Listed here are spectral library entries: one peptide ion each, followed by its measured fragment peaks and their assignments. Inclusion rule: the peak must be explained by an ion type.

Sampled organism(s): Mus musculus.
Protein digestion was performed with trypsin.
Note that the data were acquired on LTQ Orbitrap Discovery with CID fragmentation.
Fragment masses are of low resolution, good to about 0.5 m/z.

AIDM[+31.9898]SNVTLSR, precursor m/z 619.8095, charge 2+
175.1[5.9] (y1)
185.1[4.9] (b2)
357.1[7.1] (y3-H2O)
375.3[27.9] (y3)
476.4[100.0] (y4)
477.5[8.0] (y4 isotope)
527.9[17.4] (y9++)
575.2[18.2] (y5)
576.3[6.7] (y5 isotope)
647.2[9.7] (b6-NH3)
664.1[11.7] (b6)
763.2[32.2] (b7)
776.2[29.5] (y7)
777.3[13.6] (y7 isotope)
847.2[5.4] (b8-NH3)
864.3[11.3] (b8)
939.4[13.7] (y8)
940.6[6.8] (y8 isotope)
960.4[5.3] (b9-NH3)
977.3[33.2] (b9)
1054.7[37.7] (y9)
1055.7[10.2] (y9 isotope)
Probability correct: 0.90